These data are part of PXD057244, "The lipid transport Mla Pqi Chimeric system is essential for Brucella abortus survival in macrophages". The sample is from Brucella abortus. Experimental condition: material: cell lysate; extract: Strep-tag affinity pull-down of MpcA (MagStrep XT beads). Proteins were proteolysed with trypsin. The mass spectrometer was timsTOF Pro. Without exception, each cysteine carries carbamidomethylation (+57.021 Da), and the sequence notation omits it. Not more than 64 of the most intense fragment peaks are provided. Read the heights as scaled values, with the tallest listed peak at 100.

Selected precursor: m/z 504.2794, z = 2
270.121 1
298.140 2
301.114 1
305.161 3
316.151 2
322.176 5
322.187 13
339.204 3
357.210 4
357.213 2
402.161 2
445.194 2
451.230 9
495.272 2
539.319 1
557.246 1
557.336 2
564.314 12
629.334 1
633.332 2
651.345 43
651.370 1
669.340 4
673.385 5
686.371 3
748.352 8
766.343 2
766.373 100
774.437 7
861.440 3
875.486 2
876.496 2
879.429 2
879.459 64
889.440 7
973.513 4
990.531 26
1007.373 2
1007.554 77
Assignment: KLDSLEFR, probability 99%
PTMs: none | Elemental formula: C45H74N12O14 | Calculated monoisotopic mass: 1006.5447 Da | Mass error: -0.5 ppm | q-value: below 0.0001 | Taxon: Brucella abortus | Precursor neutral mass: 1006.544 Da
Peak assignments:
270.121 1 unknown
298.140 2 internal LDS-H2O
301.114 1 unknown
305.161 3 y2-NH3
316.151 2 internal LDS
322.176 5 unknown
322.187 13 y2
339.204 3 b3-H2O
357.210 4 unknown
357.213 2 b3
402.161 2 unknown
445.194 2 internal DSLE
451.230 9 y3
495.272 2 precursor-H2O++
539.319 1 b5-H2O
557.246 1 unknown
557.336 2 unknown
564.314 12 y4
629.334 1 unknown
633.332 2 y5-H2O
651.345 43 y5
651.370 1 unknown
669.340 4 b6-NH3
673.385 5 unknown
686.371 3 b6
748.352 8 unknown
766.343 2 unknown
766.373 100 y6
774.437 7 unknown
861.440 3 y7-H2O
875.486 2 unknown
876.496 2 unknown
879.429 2 unknown
879.459 64 y7
889.440 7 unknown
973.513 4 unknown
990.531 26 unknown
1007.373 2 unknown
1007.554 77 precursor